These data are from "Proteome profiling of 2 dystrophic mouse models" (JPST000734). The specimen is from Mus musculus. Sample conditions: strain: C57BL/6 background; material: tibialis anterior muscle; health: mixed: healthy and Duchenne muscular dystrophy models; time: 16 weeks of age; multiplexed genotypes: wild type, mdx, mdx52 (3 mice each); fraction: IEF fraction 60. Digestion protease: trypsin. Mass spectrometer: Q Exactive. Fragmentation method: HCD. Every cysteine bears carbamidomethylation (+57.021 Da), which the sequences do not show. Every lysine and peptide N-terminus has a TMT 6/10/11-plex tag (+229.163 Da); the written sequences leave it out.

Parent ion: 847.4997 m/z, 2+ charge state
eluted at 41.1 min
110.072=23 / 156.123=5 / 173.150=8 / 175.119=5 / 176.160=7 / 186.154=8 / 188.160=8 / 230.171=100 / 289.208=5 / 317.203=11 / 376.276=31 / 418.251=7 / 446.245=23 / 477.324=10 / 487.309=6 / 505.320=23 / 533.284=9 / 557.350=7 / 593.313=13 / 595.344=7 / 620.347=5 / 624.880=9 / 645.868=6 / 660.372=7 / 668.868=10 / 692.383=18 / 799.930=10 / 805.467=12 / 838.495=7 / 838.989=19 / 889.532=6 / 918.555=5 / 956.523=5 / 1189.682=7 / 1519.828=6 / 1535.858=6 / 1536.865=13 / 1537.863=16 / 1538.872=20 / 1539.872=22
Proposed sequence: SEFVILRDEK, 0.99
Formula: C71[13C]8H130N16[15N]2O22; Mass error: +1.9 ppm; Intensity explained: 60%; Backbone bonds with an ion: 9 of 9; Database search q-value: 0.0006; Neutral mass: 1692.985 Da; Residues whose order the peaks leave open: none
What each peak is:
ion	m/z
cleaved tag	230.171
a1	289.208
b1	317.203
y1	376.276
a2	418.251
b2	446.245
y2-H2O	487.309
y2	505.320
b3	593.313
b8++	595.344
y3	620.347
y8++	624.880
b4	692.383
b5	805.467
prec-H2O++	838.495
prec-NH3++	838.989
y5	889.532
b6	918.555
b8	1189.682